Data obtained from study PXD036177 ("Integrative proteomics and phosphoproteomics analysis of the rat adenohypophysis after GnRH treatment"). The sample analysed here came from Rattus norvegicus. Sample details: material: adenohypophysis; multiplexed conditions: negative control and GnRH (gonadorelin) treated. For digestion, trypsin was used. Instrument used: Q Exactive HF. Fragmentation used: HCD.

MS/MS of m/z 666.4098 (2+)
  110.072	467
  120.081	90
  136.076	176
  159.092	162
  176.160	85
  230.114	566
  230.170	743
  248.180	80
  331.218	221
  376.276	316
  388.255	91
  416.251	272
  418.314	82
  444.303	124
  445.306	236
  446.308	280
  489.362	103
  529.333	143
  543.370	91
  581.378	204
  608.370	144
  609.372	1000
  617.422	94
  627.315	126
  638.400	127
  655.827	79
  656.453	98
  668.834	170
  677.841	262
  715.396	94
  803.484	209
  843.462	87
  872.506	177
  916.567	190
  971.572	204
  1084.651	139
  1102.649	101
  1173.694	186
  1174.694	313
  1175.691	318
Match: (tmt)-WLGEQLK(tmt)
How sure: 0.99
Other contenders: -
Chemical formula: C57[13C]8H104N12[15N]2O15 | Theoretical neutral mass: 1330.8015 Da | Error: +2.7 ppm | Share of listed intensity explained: 29% | Cleavages seen: 5 of 6 | Source protein: Pyridoxal-dependent decarboxylase domain-containing protein 1 (Pdxdc1, A0A1W2Q6L1) | Taxon: Rattus norvegicus | Neutral mass: 1330.805 Da
Peak labels: 376.28 (y(1)), 489.36 (y(2)), 617.42 (y(3)), 803.48 (y(5)), 916.57 (y(6)), 416.25 (b(1)), 529.33 (b(2)), 715.40 (b(4)), 843.46 (b(5)), 388.26 (a(1)), 159.09 (imm(W)), 230.17 (cleaved tag)